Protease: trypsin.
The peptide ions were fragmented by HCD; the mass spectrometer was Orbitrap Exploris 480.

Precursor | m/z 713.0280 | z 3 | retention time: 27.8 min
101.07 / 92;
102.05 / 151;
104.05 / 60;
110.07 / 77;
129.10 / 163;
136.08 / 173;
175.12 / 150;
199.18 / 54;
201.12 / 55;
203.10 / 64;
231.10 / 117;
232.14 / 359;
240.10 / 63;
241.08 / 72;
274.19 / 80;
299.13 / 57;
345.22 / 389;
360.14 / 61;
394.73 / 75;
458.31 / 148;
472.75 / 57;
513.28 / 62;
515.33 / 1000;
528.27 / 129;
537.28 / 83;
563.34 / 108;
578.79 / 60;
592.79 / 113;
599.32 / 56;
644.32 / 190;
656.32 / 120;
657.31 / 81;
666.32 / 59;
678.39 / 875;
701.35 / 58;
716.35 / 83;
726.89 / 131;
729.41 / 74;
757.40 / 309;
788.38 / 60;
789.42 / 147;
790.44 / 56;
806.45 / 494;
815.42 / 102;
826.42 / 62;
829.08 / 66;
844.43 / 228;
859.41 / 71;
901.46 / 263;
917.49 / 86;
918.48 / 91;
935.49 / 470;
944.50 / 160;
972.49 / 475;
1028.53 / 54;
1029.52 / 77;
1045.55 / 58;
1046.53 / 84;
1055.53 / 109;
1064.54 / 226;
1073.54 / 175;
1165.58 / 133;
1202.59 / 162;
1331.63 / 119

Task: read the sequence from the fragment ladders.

The 3+ precursor ion, m/z 713.0280, has neutral mass 2136.062 Da.

y series, read from the C-terminus, beginning at water plus a proton (19.018):
y1 175.12: +156.10 = R
y2 232.14: +57.02 = G
y3 345.22: +113.08 = L/I
y4 458.31: +113.09 = L/I
y5 515.33: +57.02 = G
y6 678.39: +163.06 = Y
y7 806.45: +128.06 = Q
y8 935.49: +129.04 = E
y9 1064.54: +129.05 = E
y10 1165.58: +101.04 = T
Last y ion to MH+: 971.49 = a gap of unknown composition

b series (read from the N-terminus; start 1.007, a proton):
b ion 513.28: +512.27 = a gap of unknown composition
b ion 644.32: +131.04 = M
b ion 757.40: +113.08 = L/I
b ion 844.43: +87.03 = S
b ion 901.46: +57.03 = G
b ion 972.49: +71.03 = A
b ion 1073.54: +101.05 = T
b ion 1202.59: +129.05 = E
b ion 1331.63: +129.04 = E

These steps get as far as <512.27>MLSGATEEQYGLLGR, leaving the gaps open. Leu and Ile weigh the same, so both are written L.

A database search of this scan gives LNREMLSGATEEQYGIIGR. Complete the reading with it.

LNRE accounts for the 512.27 gap (calc. 512.271).
The peptide's calculated mass is 2136.063 Da.

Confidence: almost certain, 99%
Fragment matches:
ion	m/z
y1	175.12
y2	232.14
y3	345.22
y4	458.31
y5	515.33
y6	678.39
y7	806.45
y8	935.49
y9	1064.54
y10	1165.58
b4	513.28
b5	644.32
b6	757.40
b7	844.43
b8	901.46
b9	972.49
b10	1073.54
b10(2+)	537.28
b11	1202.59
b12	1331.63
b12(2+)	666.32
y7-17	789.42
y8-18	917.49
y8-17	918.48
y9-18	1046.53
b7-18	826.42
b10-18	1055.53
b10-18(2+)	528.27
b11-18(2+)	592.79
b12-18(2+)	657.31
a6	729.41
a9	944.50
a10	1045.55
int(LS)	201.12
int(TE-28)	203.10
int(TE)	231.10
int(TEE)	360.14
imm(Q)	101.07
imm(E)	102.05
imm(M)	104.05
imm(Y)	136.08